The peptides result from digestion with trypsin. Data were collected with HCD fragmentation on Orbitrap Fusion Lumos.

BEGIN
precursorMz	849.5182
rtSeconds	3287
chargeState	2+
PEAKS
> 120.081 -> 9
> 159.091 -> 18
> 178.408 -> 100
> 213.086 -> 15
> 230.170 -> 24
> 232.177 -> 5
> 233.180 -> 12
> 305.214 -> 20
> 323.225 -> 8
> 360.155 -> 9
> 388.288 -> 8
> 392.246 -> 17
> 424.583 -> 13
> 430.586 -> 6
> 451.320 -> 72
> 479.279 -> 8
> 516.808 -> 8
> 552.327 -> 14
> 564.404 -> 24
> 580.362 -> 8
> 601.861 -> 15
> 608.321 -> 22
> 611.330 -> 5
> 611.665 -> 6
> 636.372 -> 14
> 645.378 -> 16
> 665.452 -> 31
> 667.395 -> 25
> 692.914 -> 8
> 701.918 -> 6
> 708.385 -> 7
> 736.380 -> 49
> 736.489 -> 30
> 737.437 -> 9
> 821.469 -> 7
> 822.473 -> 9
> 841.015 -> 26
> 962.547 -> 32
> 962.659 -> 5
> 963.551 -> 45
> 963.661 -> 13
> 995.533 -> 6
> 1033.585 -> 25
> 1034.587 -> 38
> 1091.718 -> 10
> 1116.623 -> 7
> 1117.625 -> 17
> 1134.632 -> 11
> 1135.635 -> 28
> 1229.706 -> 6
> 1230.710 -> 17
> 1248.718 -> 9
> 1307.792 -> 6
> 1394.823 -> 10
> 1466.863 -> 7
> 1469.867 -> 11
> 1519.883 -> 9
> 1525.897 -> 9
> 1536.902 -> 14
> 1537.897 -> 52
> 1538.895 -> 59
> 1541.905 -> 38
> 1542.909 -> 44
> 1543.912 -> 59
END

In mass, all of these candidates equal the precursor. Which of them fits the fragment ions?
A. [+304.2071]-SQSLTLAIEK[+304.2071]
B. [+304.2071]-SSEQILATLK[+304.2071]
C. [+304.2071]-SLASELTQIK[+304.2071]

B fits best. The number of matched b and y ions is 5 for A, 12 for B and 4 for C.

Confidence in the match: confident
Peak annotations: 305.21 [intact tag]; 392.25 [b1]; 451.32 [y1]; 479.28 [b2]; 564.40 [y2]; 608.32 [b3]; 665.45 [y3]; 708.39 [a4]; 736.38 [b4]; 736.49 [y4]; 962.55 [b6]; 962.66 [y6]; 1033.59 [b7]; 1116.62 [b8-H2O]; 1134.63 [b8]; 1229.71 [b9-H2O]